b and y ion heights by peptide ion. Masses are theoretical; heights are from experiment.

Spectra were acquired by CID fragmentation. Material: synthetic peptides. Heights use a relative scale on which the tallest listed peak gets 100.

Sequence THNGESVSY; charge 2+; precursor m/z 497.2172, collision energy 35
812.353 ... 14.0 b8
725.321 ... 24.0 b7
626.253 ... 1.0 b6
584.256 ... 5.0 y5
539.221 ... 3.0 b5
455.214 ... 2.0 y4
406.680 ... 100.0 b8²⁺
368.182 ... 1.0 y3
270.114 ... 2.0 b5²⁺
269.113 ... 20.0 y2
239.114 ... 2.0 b2
182.081 ... 10.0 y1

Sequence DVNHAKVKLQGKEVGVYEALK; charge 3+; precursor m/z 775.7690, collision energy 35
1433.800 ... 4.0 y13
1320.716 ... 7.0 y12
1192.657 ... 37.0 y11
1190.664 ... 4.0 b11
1135.636 ... 15.0 y10
1133.643 ... 12.0 b10
1105.636 ... 3.0 y20²⁺
1090.097 ... 81.0 b20²⁺
1056.102 ... 24.0 y19²⁺
1033.555 ... 68.0 b19²⁺
1007.541 ... 79.0 y9
1005.584 ... 13.0 b9
999.081 ... 52.0 y18²⁺
998.037 ... 43.0 b18²⁺
933.515 ... 26.0 b17²⁺
930.551 ... 100.0 y17²⁺
895.033 ... 87.0 y16²⁺
892.500 ... 18.0 b8
878.498 ... 67.0 y8
851.984 ... 35.0 b16²⁺
830.985 ... 25.0 y15²⁺
802.449 ... 12.0 b15²⁺
781.451 ... 15.0 y14²⁺
779.430 ... 16.0 y7
764.405 ... 65.0 b7
724.404 ... 35.0 b13²⁺
722.408 ... 28.0 y6
717.404 ... 48.0 y13²⁺
665.337 ... 24.0 b6
660.862 ... 36.0 y12²⁺
659.883 ... 84.0 b12²⁺
623.340 ... 27.0 y5
596.832 ... 14.0 y11²⁺
595.836 ... 11.0 b11²⁺
568.322 ... 13.0 y10²⁺
567.325 ... 19.0 b10²⁺
537.242 ... 34.0 b5
504.274 ... 6.0 y9²⁺
503.296 ... 7.0 b9²⁺
466.204 ... 22.0 b4
460.277 ... 10.0 y4
446.754 ... 2.0 b8²⁺
390.219 ... 2.0 y7²⁺
382.706 ... 1.0 b7²⁺
361.708 ... 2.0 y6²⁺
333.172 ... 2.0 b6²⁺
331.234 ... 17.0 y3
329.146 ... 3.0 b3
312.174 ... 2.0 y5²⁺
269.124 ... 1.0 b5²⁺
260.197 ... 7.0 y2

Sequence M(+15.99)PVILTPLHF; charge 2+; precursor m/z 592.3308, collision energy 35
1036.619 ... 7.0 y9
1018.575 ... 5.0 b9
939.566 ... 28.0 y8
881.516 ... 25.0 b8
840.498 ... 63.0 y7
727.414 ... 75.0 y6
671.380 ... 18.0 b6
614.330 ... 64.0 y5
570.332 ... 39.0 b5
518.813 ... 23.0 y9²⁺
513.282 ... 52.0 y4
509.791 ... 100.0 b9²⁺
470.287 ... 3.0 y8²⁺
457.248 ... 40.0 b4
416.229 ... 2.0 y3
344.164 ... 41.0 b3
303.145 ... 20.0 y2
245.095 ... 25.0 b2

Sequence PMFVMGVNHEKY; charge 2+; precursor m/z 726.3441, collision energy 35
1354.628 ... 2.0 y11
1223.588 ... 29.0 y10
1142.512 ... 33.0 b10
1076.519 ... 22.0 y9
1013.470 ... 15.0 b9
977.451 ... 53.0 y8
876.411 ... 5.0 b8
846.410 ... 52.0 y7
789.389 ... 7.0 y6
762.368 ... 10.0 b7
690.321 ... 19.0 y5
677.818 ... 9.0 y11²⁺
663.299 ... 8.0 b6
635.807 ... 100.0 b11²⁺
612.298 ... 22.0 y10²⁺
606.278 ... 17.0 b5
576.278 ... 7.0 y4
571.760 ... 12.0 b10²⁺
538.763 ... 2.0 y9²⁺
507.238 ... 3.0 b9²⁺
489.229 ... 3.0 y8²⁺
475.237 ... 22.0 b4
439.219 ... 4.0 y3
395.198 ... 2.0 y6²⁺
376.169 ... 25.0 b3
310.176 ... 8.0 y2
229.101 ... 10.0 b2

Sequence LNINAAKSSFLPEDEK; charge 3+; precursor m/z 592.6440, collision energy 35
1159.647 ... 3.0 b11
1051.494 ... 3.0 y9
1046.563 ... 5.0 b10
964.462 ... 3.0 y8
899.495 ... 11.0 b9
877.430 ... 16.0 y7
831.920 ... 14.0 y15²⁺
815.410 ... 6.0 b15²⁺
812.462 ... 5.0 b8
774.899 ... 95.0 y14²⁺
750.888 ... 5.0 b14²⁺
730.362 ... 21.0 y6
725.430 ... 8.0 b7
718.357 ... 86.0 y13²⁺
693.375 ... 3.0 b13²⁺
661.335 ... 4.0 y12²⁺
628.854 ... 3.0 b12²⁺
625.817 ... 3.0 y11²⁺
617.278 ... 100.0 y5
526.298 ... 8.0 b5
523.785 ... 4.0 b10²⁺
520.225 ... 3.0 y4
482.735 ... 16.0 y8²⁺
455.261 ... 6.0 b4
450.251 ... 4.0 b9²⁺
439.219 ... 4.0 y7²⁺
406.735 ... 2.0 b8²⁺
391.182 ... 3.0 y3
365.685 ... 6.0 y6²⁺
341.218 ... 13.0 b3
309.142 ... 9.0 y5²⁺
276.155 ... 8.0 y2
228.134 ... 25.0 b2

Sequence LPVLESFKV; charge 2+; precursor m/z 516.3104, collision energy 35
918.529 ... 15.0 y8
914.535 ... 8.0 b8
821.477 ... 29.0 y7
786.440 ... 12.0 b7
722.408 ... 32.0 y6
639.371 ... 4.0 b6
609.324 ... 18.0 y5
552.339 ... 8.0 b5
480.282 ... 10.0 y4
459.768 ... 100.0 y8²⁺
457.771 ... 7.0 b8²⁺
423.297 ... 5.0 b4
411.242 ... 4.0 y7²⁺
393.250 ... 3.0 y3
310.213 ... 11.0 b3
246.181 ... 3.0 y2
211.144 ... 8.0 b2

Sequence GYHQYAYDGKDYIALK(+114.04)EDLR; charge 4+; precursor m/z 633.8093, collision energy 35
1055.422 ... 1.0 b9
1000.979 ... 2.0 b16²⁺
998.400 ... 11.0 b8
958.532 ... 5.0 y7
942.479 ... 1.0 y15²⁺
906.960 ... 6.0 y14²⁺
887.495 ... 10.0 y6
883.373 ... 8.0 b7
879.910 ... 59.0 b15²⁺
825.428 ... 8.0 y13²⁺
823.368 ... 50.0 b14²⁺
787.849 ... 39.0 b13²⁺
786.706 ... 3.0 b19³⁺
774.410 ... 35.0 y5
771.382 ... 12.0 y18³⁺
767.915 ... 7.0 y12²⁺
749.011 ... 100.0 b18³⁺
739.404 ... 1.0 y11²⁺
731.307 ... 22.0 b12²⁺
725.695 ... 4.0 y17³⁺
720.310 ... 15.0 b6
683.009 ... 4.0 y16³⁺
675.357 ... 5.0 y10²⁺
667.655 ... 6.0 b16³⁺
649.775 ... 10.0 b11²⁺
649.273 ... 7.0 b5
617.843 ... 5.0 y9²⁺
604.976 ... 2.0 y14³⁺
592.262 ... 3.0 b10²⁺
586.942 ... 2.0 b15³⁺
550.621 ... 6.0 y13³⁺
549.248 ... 3.0 b14³⁺
536.311 ... 1.0 y8²⁺
532.273 ... 47.0 y4
528.214 ... 1.0 b9²⁺
525.569 ... 2.0 b13³⁺
512.279 ... 18.0 y12³⁺
499.704 ... 3.0 b8²⁺
493.272 ... 2.0 y11³⁺
487.874 ... 3.0 b12³⁺
486.210 ... 6.0 b4
479.769 ... 16.0 y7²⁺
444.251 ... 27.0 y6²⁺
442.190 ... 1.0 b7²⁺
403.230 ... 9.0 y3
387.709 ... 19.0 y5²⁺
360.659 ... 2.0 b6²⁺
358.151 ... 3.0 b3
325.140 ... 1.0 b5²⁺
288.203 ... 70.0 y2

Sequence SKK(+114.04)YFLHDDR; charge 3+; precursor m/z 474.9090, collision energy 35
965.448 ... 2.0 y7
881.488 ... 19.0 b6
802.384 ... 10.0 y6
768.404 ... 19.0 b5
668.344 ... 3.0 y9²⁺
655.316 ... 58.0 y5
624.804 ... 24.0 b9²⁺
621.336 ... 12.0 b4
604.296 ... 81.0 y8²⁺
567.291 ... 49.0 b8²⁺
542.232 ... 100.0 y4
509.777 ... 22.0 b7²⁺
483.227 ... 13.0 y7²⁺
458.272 ... 12.0 b3
441.248 ... 11.0 b6²⁺
405.173 ... 59.0 y3
401.696 ... 15.0 y6²⁺
384.706 ... 10.0 b5²⁺
328.162 ... 19.0 y5²⁺
311.171 ... 7.0 b4²⁺
290.146 ... 78.0 y2
271.620 ... 71.0 y4²⁺
216.134 ... 11.0 b2
175.119 ... 25.0 y1

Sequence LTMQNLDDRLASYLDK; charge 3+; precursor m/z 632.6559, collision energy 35
891.938 ... 25.0 y15²⁺
875.427 ... 2.0 b15²⁺
841.414 ... 100.0 y14²⁺
816.392 ... 5.0 b7
809.440 ... 1.0 y7
775.894 ... 22.0 y13²⁺
711.865 ... 18.0 y12²⁺
696.356 ... 4.0 y6
654.843 ... 4.0 y11²⁺
625.319 ... 3.0 y5
600.806 ... 2.0 b10²⁺
598.301 ... 8.0 y10²⁺
544.264 ... 1.0 b9²⁺
540.788 ... 23.0 y9²⁺
483.274 ... 2.0 y8²⁺
474.238 ... 1.0 b4
215.139 ... 4.0 b2

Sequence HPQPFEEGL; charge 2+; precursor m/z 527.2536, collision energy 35
922.405 ... 83.0 b8
865.384 ... 92.0 b7
819.388 ... 23.0 y7
736.341 ... 95.0 b6
691.330 ... 37.0 y6
607.299 ... 29.0 b5
461.706 ... 100.0 b8²⁺
447.209 ... 25.0 y4
433.196 ... 13.0 b7²⁺
368.674 ... 5.0 b6²⁺
363.178 ... 35.0 b3
318.166 ... 34.0 y3
235.119 ... 23.0 b2
189.123 ... 36.0 y2